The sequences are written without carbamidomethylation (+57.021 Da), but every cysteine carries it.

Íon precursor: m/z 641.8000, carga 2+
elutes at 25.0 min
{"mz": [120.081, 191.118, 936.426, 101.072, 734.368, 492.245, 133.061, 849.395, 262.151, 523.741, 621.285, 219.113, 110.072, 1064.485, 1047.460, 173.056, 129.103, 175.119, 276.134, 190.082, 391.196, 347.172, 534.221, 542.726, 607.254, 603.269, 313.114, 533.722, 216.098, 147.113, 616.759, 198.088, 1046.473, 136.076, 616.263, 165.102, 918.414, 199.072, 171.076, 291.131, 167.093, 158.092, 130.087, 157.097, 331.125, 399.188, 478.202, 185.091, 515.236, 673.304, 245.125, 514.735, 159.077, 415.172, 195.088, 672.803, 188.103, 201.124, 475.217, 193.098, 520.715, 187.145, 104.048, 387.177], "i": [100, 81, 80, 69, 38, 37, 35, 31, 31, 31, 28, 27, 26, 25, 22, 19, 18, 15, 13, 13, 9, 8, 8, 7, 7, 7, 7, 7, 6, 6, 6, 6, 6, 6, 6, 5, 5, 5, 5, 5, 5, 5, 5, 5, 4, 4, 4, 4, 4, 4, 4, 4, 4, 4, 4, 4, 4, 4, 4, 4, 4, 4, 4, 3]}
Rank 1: AFQSDLETESR
Probability: 0.99
Mods: none | Calculated mass: 1281.5837 Da | Precursor error: +1.4 ppm | Bonds covered: 9 of 10 | Precursor neutral mass: 1281.585 Da
Ions assigned: 101.072 imm Q, 120.081 imm F, 158.092 y1-NH3, 175.119 y1, 188.103 int. QS-CO, 191.118 a2, 198.088 int. QS-H2O, 216.098 int. QS, 219.113 b2, 245.125 y2-NH3, 262.151 y2, 276.134 int. FQ, 313.114 int. QSD-H2O, 331.125 int. QSD, 347.172 b3, 391.196 y3, 475.217 y4-NH3, 492.245 y4, 523.741 y9-H2O++, 603.269 y5-H2O, 621.285 y5, 734.368 y6, 849.395 y7, 918.414 y8-H2O, 936.426 y8, 1046.473 y9-H2O, 1047.460 y9-NH3, 1064.485 y9

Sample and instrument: Proteolysis was carried out with trypsin. Precursors were fragmented using HCD.